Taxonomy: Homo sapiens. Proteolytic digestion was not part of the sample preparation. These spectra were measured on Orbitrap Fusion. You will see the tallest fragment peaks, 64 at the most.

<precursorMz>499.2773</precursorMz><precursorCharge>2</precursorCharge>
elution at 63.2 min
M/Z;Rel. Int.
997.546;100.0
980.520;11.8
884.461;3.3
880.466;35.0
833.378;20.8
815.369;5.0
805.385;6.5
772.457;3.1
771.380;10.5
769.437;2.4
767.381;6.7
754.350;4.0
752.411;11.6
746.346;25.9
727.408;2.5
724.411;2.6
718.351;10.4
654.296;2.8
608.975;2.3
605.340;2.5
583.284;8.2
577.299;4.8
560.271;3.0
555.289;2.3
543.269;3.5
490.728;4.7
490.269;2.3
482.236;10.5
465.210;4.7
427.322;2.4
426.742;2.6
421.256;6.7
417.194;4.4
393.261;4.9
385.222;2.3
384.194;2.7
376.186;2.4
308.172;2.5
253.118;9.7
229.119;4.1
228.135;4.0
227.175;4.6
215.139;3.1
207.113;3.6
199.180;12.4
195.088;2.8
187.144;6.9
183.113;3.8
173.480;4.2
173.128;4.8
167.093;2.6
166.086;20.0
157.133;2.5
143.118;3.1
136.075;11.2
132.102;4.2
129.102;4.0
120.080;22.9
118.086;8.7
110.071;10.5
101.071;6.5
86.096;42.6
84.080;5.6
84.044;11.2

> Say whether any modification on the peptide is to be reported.
None.

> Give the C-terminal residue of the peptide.
The residue is valine (V).

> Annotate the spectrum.
84.04 [immonium Q-NH3]; 86.10 [immonium L/I]; 101.07 [immonium Q]; 110.07 [immonium H]; 118.09 [y1]; 120.08 [immonium F]; 199.18 [a2]; 227.18 [b2]; 228.14 [y2-H2O]; 229.12 [y2-NH3]; 308.17 [int(LGH)]; 376.19 [y3-NH3]; 393.26 [a4]; 421.26 [b4]; 490.27 [precursor-H2O++]; 560.27 [y5-NH3]; 577.30 [y5]; 605.34 [b6]; 724.41 [a7]; 752.41 [b7]; 754.35 [y7-NH3]; 771.38 [y7]; 880.47 [b8]; 884.46 [y8]; 997.55 [precursor]

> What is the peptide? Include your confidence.
* LLGHPSFQV (prob. 0.99)